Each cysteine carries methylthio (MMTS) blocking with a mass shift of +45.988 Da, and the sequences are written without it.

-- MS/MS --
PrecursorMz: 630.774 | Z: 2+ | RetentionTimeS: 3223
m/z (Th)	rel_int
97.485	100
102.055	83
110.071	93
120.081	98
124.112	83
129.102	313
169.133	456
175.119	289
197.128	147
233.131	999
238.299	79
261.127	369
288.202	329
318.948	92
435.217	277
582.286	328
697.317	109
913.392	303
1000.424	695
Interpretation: M(+15.99)LSSEDFGSSGK
Confidence in the match: 90%
Also possible: nothing close
Chemical formula: C51H81N13O22S; Theoretical neutral mass: 1259.5340 Da; Explained intensity: 71%; Bonds covered: 5 of 11; Protein match: Leu/Val/Ile amino-acid permease (BAP2, P38084); Order not fixed by the main ion series: M1-L2, S4-E5, G8-K12
Assigned peaks: immonium E (102.055); immonium F (120.081); y1-H2O+ (129.102); b2-CH4SO+ (197.128); a2+ (233.131); b2+ (261.127); y5+ (435.217); y6+ (582.286); y7+ (697.317); y9+ (913.392); y10+ (1000.424)

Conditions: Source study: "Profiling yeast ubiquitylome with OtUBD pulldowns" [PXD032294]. Organism of origin: Saccharomyces cerevisiae. The study tests an affinity resin built from a high-affinity ubiquitin-binding domain (OtUBD) for enriching ubiquitylated proteins from budding yeast lysates. One experiment compares OtUBD resin with a control resin under native and denaturing lysis. A second compares OtUBD-enriched ubiquitylomes of wild-type yeast with E3 ligase deletion strains (bre1Δ, pib1Δ) by label-free quantitation. The sample: material: whole cell lysate, affinity pulldown eluate; medium: YPD; time: mid-exponential phase. Cleavage enzyme: trypsin. Acquisition instrument: Q Exactive.